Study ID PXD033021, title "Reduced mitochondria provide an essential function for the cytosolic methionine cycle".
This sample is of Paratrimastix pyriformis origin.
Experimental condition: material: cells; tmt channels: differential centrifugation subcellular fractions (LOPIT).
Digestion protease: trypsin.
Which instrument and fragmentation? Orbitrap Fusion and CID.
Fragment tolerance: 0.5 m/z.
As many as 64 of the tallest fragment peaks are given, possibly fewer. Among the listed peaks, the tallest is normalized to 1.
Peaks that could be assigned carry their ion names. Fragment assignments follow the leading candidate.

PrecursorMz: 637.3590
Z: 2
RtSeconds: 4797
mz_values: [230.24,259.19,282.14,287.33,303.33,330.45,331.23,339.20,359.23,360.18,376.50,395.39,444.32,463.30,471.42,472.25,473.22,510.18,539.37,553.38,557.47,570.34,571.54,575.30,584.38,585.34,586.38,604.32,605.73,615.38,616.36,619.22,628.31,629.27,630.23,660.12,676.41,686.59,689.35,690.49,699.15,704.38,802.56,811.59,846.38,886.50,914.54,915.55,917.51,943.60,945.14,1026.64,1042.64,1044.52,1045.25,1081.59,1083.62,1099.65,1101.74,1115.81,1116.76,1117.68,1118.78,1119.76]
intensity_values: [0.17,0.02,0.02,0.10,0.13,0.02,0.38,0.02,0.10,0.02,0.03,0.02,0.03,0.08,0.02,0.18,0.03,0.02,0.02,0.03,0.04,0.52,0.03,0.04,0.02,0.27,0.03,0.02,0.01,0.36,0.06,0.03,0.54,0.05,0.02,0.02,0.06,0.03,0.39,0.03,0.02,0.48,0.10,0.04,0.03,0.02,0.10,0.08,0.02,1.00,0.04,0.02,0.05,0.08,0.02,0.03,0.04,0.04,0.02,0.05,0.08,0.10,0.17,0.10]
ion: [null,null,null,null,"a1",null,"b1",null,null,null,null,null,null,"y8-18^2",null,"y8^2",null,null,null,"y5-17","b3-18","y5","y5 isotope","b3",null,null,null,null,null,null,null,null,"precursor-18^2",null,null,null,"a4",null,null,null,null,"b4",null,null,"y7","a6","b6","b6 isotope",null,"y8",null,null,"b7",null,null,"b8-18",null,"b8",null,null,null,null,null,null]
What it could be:
1. (+229.16)-TPFEPIQGR (very strong)
Calculated monoisotopic mass: 1272.7029 Da | Mass error: +0.4 ppm | Share of listed intensity explained: 58% | Bond coverage: 7 of 8 | Observed mass: 1272.703 Da | Residues whose order the peaks leave open: P5-I6